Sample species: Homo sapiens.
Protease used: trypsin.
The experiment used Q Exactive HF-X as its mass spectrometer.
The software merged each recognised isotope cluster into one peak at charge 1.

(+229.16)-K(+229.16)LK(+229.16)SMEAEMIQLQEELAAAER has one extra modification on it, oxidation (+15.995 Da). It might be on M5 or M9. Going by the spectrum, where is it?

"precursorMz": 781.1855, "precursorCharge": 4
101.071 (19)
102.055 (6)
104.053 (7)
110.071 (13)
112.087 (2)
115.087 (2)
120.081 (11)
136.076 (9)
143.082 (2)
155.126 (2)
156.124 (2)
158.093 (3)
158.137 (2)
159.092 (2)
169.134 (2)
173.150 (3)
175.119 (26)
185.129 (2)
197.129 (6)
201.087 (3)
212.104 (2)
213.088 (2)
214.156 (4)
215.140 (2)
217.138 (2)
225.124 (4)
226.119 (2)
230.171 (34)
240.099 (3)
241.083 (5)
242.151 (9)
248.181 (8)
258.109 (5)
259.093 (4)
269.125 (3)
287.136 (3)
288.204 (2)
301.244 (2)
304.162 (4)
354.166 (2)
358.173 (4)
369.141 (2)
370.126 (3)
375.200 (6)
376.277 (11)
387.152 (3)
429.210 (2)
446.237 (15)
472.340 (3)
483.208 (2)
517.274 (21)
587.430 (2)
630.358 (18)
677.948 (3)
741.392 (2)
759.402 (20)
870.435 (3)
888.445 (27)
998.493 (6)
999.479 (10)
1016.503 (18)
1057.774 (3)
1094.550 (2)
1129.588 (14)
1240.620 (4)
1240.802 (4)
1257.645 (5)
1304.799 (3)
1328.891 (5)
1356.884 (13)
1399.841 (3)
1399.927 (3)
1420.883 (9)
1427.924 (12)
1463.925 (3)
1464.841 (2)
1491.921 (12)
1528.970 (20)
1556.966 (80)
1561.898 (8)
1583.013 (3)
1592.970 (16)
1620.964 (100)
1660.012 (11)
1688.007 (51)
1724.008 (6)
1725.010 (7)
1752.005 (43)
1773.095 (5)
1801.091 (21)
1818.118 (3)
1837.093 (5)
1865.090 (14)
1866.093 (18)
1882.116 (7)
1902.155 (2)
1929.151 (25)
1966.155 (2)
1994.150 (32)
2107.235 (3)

Evidence: b6 at 1420.883, b7 at 1491.921 and b8 at 1620.964. Fits M5. Does not fit M9. The answer is M5, corresponding to (+229.16)-K(+229.16)LK(+229.16)SM(+15.99)EAEMIQLQEELAAAER.

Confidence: 0.99
Fragment matches: 1620.964 (b8), 1556.966 (b8-CH4SO), 1688.007 (b9-CH4SO), 1752.005 (b9), 230.171 (tag ion), 888.445 (y8), 175.119 (y1), 1929.151 (b11-CH4SO), 1801.091 (b10-CH4SO), 517.274 (y5), 759.402 (y7), 101.071 (imm Q), 630.358 (y6), 1016.503 (y9), 1866.093 (b10 M+1), 1592.970 (a8), 446.237 (y4), 1129.588 (y10), 1865.090 (b10), 1356.884 (b6-CH4SO), 1491.921 (b7), 1427.924 (b7-CH4SO), 999.479 (y9-NH3), 242.151 (int. IQ), 1420.883 (b6), 1725.010 (a9 M+1), 104.053 (imm M), 375.200 (y3), 1724.008 (a9), 998.493 (y9-H2O), 102.055 (imm E), 241.083 (int. EE-H2O), 1257.645 (y11), 258.109 (int. QE), 1837.093 (a10), 304.162 (y2), 259.093 (int. EE), 1240.620 (y11-NH3), 358.173 (y3-NH3), 214.156 (int. IQ-CO), 158.093 (y1-NH3), 1057.774 (b3), 387.152 (int. QEE), 870.435 (y8-H2O), 287.136 (y2-NH3), 240.099 (int. QE-H2O), 201.087 (int. EA), 1463.925 (a7), 429.210 (y4-NH3), 143.082 (int. AA), 115.087 (int. AA-CO), 741.392 (y7-H2O), 587.430 (b1), 185.129 (int. LA), 369.141 (int. QEE-H2O), 112.087 (imm R-NH3)